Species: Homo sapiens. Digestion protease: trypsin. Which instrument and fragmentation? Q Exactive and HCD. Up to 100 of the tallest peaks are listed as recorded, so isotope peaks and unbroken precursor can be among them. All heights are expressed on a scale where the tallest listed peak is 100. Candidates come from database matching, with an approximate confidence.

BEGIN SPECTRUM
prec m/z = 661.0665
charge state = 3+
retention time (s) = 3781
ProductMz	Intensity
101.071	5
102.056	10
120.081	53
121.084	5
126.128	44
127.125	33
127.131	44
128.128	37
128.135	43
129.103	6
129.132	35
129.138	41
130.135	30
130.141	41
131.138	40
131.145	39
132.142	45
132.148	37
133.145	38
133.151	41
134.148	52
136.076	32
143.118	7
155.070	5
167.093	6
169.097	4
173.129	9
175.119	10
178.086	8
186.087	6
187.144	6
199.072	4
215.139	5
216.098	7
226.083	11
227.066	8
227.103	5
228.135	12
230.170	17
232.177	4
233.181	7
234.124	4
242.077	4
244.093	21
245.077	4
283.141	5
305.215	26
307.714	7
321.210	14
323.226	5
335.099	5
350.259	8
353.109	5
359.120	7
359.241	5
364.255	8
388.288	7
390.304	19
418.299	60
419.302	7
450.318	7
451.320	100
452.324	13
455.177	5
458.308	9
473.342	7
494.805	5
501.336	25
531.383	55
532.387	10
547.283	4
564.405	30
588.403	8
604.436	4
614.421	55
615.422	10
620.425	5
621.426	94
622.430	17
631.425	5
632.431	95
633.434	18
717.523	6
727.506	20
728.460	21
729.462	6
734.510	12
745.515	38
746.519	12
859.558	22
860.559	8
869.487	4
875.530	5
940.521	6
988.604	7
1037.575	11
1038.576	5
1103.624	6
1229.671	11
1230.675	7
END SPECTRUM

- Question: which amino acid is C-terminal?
  Lysine (K).

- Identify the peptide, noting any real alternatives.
  * [TMTpro]-ILTINEDGSLGLK[TMTpro]	99%

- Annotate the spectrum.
  102.056 is Imm-E; 126.128 is reporter; 127.125 is reporter; 127.131 is reporter; 128.128 is reporter; 128.135 is reporter; 129.132 is reporter; 129.138 is reporter; 130.135 is reporter; 130.141 is reporter; 131.138 is reporter; 131.145 is reporter; 132.142 is reporter; 132.148 is reporter; 133.145 is reporter; 133.151 is reporter; 134.148 is reporter; 187.144 is int. LT-28; 215.139 is int. LT; 216.098 is int. NE-28; 226.083 is int. NE-18; 227.066 is int. ED-18; 228.135 is int. IN; 244.093 is int. NE; 245.077 is int. ED; 305.215 is intact tag; 359.120 is int. NED; 390.304 is a(1); 418.299 is b(1); 419.302 is b(1) iso1; 451.320 is y(1); 452.324 is y(1) iso1; 531.383 is b(2); 532.387 is b(2) iso1; 564.405 is y(2); 604.436 is a(3); 614.421 is b(3)-18; 615.422 is b(3)-18 iso1; 621.426 is y(3); 622.430 is y(3) iso1; 632.431 is b(3); 633.434 is b(3) iso1; 717.523 is a(4); 727.506 is b(4)-18; 734.510 is y(4); 745.515 is b(4); 746.519 is b(4) iso1; 859.558 is b(5); 860.559 is b(5) iso1; 988.604 is b(6); 1103.624 is b(7); 1229.671 is b(9)-18; 1230.675 is b(9)-18 iso1

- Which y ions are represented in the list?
  y1, y2, y3 and y4.